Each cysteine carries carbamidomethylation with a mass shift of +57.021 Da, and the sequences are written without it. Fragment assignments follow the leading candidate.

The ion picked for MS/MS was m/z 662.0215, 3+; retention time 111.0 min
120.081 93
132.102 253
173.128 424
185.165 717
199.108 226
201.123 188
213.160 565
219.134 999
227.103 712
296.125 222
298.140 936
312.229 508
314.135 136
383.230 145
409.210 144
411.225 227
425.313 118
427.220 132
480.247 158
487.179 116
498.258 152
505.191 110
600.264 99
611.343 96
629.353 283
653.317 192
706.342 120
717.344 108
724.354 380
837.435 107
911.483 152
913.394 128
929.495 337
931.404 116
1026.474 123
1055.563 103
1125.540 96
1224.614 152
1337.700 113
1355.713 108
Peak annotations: 132.102 (y1), 185.165 (a2), 199.108 (internal TP), 201.123 (y2-H2O), 213.160 (b2), 219.134 (y2), 227.103 (internal PE), 296.125 (internal PES-H2O), 298.140 (internal PEA), 312.229 (b3), 314.135 (internal PES), 411.225 (internal LPEA), 425.313 (b4), 427.220 (internal PESL), 498.258 (internal PEALS), 611.343 (y6-H2O), 629.353 (y6), 653.317 (internal PESLPE), 911.483 (b10-H2O), 929.495 (b10), 1055.563 (y10), 1224.614 (b13-H2O), 1337.700 (b14-H2O), 1355.713 (b14)
Peptide call: VIVLN[+0.9840]GSSGTPESLPEALSI
P(correct): 80%
Neutral mass: 1983.043 Da

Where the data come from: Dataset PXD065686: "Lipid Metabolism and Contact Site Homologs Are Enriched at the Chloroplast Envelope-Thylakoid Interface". The material is from Lathyrus oleraceus. Sample details: material: chloroplast membrane fraction; extract: sucrose gradient membrane fraction, in-gel tryptic digest. Protease for the digest: trypsin. Recorded on Orbitrap Eclipse.